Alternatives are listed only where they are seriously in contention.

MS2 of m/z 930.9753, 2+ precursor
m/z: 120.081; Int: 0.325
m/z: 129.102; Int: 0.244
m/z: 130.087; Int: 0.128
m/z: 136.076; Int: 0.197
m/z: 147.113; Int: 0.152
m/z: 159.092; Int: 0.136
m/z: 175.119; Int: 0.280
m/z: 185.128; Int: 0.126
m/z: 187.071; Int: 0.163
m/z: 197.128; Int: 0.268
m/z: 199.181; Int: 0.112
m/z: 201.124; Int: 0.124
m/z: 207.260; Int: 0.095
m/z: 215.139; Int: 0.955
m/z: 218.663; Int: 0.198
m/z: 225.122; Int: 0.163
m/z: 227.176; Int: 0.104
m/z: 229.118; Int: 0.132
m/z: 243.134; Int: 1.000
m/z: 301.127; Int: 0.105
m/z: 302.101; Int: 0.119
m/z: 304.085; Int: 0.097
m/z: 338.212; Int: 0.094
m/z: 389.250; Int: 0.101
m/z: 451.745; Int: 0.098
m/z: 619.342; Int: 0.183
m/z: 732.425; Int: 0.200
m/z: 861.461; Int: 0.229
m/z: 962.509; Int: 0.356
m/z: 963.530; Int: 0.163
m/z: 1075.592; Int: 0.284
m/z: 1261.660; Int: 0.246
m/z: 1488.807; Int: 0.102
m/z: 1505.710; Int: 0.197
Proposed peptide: ELIEDGELTELTETLR (confidence 99%)
Modified residues: none; Elemental formula: C79H133N19O32; Theoretical neutral mass: 1859.9364 Da; Share of listed intensity explained: 62%; Neutral mass: 1859.936 Da; Stretches of unproven order: E1-L2, E4-D5, G6-E7, T12-E13, T14-L15
Assigned peaks:
175.119  y1
389.250  y3
619.342  y5
732.425  y6
861.461  y7
962.509  y8
1075.592  y9
1261.660  y11
1505.710  y13
243.134  b2
225.122  b2-H2O
338.212  b3-H2O
215.139  a2
187.071  internal-GE
199.181  internal-LI-CO
227.176  internal-LI

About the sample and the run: Species in the dataset: Candida albicans and Proteus mirabilis HI4320. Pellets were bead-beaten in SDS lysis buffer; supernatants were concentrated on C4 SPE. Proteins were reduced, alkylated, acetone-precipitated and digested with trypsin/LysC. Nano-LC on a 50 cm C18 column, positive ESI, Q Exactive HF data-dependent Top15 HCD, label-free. Sample conditions: strain: HI4320; medium: KBM cell culture medium; treatment: none (unconditioned medium); time: 5 h. Digestion protease: trypsin. For these measurements the instrument was Q Exactive HF.